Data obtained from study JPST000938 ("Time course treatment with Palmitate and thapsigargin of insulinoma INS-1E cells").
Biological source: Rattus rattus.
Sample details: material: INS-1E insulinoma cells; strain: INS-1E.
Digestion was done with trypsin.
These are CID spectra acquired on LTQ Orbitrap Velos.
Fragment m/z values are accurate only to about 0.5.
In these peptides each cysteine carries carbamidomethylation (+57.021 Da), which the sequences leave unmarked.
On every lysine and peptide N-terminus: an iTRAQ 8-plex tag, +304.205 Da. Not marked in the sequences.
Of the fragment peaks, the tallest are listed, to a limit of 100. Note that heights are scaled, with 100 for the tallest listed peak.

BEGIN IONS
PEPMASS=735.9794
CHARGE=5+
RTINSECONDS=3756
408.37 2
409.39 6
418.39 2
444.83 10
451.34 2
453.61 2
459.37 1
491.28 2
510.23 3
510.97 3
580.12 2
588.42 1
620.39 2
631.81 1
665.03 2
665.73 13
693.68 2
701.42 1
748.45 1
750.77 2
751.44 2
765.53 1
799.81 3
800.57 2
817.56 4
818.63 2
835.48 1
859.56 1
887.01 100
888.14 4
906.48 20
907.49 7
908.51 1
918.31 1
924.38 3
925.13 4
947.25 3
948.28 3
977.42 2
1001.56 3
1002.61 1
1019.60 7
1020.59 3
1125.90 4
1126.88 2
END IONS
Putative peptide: GEEQSAIPYFPFIPDQPFRVEILCEHPR (prob. 90%)
Modified residues: only the fixed ones | Mass error: +2.9 ppm | Intensity explained: 24% | Backbone bonds with an ion: 6 of 27 | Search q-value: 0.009 | From protein: Galectin (Lgalsl, B4F7A3) | Position in protein: 279-306
What each peak is:
ion	m/z
y3	409.39
b6-H2O++	444.83
b2	491.28
b6	906.48
y15++	947.25
b7-H2O	1001.56
b7-H2O iso1	1002.61
b7	1019.60
b7 iso1	1020.59
y18++	1125.90